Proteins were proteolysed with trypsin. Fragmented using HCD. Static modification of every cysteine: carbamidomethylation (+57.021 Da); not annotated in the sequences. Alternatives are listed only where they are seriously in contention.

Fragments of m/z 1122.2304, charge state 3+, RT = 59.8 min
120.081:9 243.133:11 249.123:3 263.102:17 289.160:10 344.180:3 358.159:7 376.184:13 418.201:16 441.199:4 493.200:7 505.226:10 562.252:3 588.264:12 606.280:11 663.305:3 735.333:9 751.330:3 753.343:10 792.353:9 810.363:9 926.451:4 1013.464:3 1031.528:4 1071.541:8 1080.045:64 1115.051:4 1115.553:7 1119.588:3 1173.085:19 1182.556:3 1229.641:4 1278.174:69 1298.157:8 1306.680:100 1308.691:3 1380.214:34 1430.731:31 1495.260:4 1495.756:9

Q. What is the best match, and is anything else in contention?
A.
#1 FDLETFGPLVSPPIRPSLSEGLFNAFDENR (prob. 0.99)

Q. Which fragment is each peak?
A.
120.081: imm(F)
243.133: int. LE
249.123: int. TF
263.102: b2+
289.160: y2+
344.180: int. LET
358.159: int. DLE
376.184: b3+
418.201: y3+
505.226: b4+
588.264: b5-H2O+
606.280: b5+
735.333: b6-H2O+
751.330: y6+
753.343: b6+
792.353: b7-H2O+
810.363: b7+
926.451: y16++
1031.528: y18++
1071.541: y19-NH3++
1080.045: y19++
1115.051: y20-NH3++
1115.553: y20-NH3++ isotope
1119.588: b10+
1173.085: y21++
1182.556: y10+
1229.641: y22++
1278.174: y23++
1298.157: y24-NH3++
1306.680: y24++
1380.214: y25++
1430.731: y26++
1495.260: y27++
1495.756: b14-H2O+